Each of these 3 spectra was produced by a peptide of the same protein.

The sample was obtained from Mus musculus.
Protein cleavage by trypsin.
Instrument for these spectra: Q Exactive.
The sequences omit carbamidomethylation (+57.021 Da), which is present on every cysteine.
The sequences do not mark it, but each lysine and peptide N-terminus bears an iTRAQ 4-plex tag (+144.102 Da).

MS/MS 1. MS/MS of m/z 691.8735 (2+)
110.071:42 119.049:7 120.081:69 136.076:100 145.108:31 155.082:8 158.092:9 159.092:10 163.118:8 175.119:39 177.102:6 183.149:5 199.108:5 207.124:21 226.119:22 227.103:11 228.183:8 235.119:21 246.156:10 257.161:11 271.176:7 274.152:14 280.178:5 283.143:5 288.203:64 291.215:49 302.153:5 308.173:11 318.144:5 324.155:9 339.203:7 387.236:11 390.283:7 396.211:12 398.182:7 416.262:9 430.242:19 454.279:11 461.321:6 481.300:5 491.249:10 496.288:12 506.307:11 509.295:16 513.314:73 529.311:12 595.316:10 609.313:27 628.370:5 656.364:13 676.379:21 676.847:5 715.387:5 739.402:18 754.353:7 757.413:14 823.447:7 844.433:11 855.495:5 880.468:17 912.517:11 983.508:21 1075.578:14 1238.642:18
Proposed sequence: YYGPELIDLR
Match confidence: confident, 99%
Marked peaks:
136.076 → immonium Y
145.108 → tag ion
158.092 → y1-17
175.119 → y1
271.176 → y2-17
280.178 → a1
288.203 → y2
308.173 → b1
318.144 → internal YGP
754.353 → b5
855.495 → y7
912.517 → y8
1075.578 → y9

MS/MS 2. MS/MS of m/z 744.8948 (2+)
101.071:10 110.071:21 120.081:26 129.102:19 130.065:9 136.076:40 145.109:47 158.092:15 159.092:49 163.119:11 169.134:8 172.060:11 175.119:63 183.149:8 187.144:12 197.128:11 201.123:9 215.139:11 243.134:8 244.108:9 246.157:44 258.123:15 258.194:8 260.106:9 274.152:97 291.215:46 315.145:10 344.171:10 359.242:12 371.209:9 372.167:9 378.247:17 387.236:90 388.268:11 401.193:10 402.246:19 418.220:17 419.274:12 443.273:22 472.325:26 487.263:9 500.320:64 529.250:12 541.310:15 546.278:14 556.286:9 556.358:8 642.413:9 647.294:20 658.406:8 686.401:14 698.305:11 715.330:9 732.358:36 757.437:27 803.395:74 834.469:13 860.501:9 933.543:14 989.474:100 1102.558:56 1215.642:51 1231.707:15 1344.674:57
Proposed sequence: ELLWAWQGWR
Match confidence: confident, 99%
Marked peaks:
101.071 → immonium Q
145.109 → tag ion
158.092 → y1-17
159.092 → immonium W
175.119 → y1
244.108 → internal GW
246.157 → a1
258.123 → internal WA
274.152 → b1
315.145 → internal WQ
344.171 → y2-17
359.242 → a2
371.209 → internal LWA
372.167 → internal WQG
387.236 → b2
401.193 → y3-17
418.220 → y3
472.325 → a3
500.320 → b3
529.250 → y4-17
546.278 → y4
658.406 → a4
686.401 → b4
715.330 → y5-17
732.358 → y5
757.437 → b5
803.395 → y6
989.474 → y7
1102.558 → y8
1215.642 → y9

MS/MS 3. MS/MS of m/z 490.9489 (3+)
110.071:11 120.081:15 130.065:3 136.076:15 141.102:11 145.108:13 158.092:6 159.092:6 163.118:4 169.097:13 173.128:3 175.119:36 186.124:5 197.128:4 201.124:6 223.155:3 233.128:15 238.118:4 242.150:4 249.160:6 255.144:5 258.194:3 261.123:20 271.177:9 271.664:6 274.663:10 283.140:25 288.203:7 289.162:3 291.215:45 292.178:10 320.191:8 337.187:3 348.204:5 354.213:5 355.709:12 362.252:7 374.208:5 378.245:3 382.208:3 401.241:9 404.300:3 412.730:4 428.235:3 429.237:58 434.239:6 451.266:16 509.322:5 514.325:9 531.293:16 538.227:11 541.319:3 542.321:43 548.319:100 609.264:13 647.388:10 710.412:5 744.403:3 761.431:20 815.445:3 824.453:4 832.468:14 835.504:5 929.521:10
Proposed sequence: FHIPANVPYIR
Match confidence: confident, 99%
Marked peaks:
110.071 → immonium H
120.081 → immonium F
136.076 → immonium Y
141.102 → internal PA-28
145.108 → tag ion
158.092 → y1-17
169.097 → internal PA
175.119 → y1
197.128 → internal VP
233.128 → internal PY-28
261.123 → internal PY
271.177 → y2-17
271.664 → b3(2+)
274.663 → y4(2+)
283.140 → internal PAN
288.203 → y2
292.178 → b1
320.191 → b4(2+)
348.204 → y9(3+)
355.709 → b5(2+)
374.208 → internal PYI
382.208 → internal PANV
401.241 → a2
412.730 → b6(2+)
429.237 → b2
434.239 → y3-17
451.266 → y3
514.325 → a3
531.293 → y4-17
542.321 → b3
548.319 → y4
647.388 → y5
710.412 → b5
744.403 → y6-17
761.431 → y6
815.445 → y7-17
824.453 → b6
832.468 → y7
929.521 → y8

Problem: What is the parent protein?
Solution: Angiotensin-converting enzyme-like protein Ace3 (Ace3, D0G895).

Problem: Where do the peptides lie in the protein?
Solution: ELLWAWQGWR (171-180), YYGPELIDLR (252-261), FHIPANVPYIR (506-516).

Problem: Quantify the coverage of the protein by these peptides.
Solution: Residues covered: 31; residues in the protein: 737; coverage: 4%.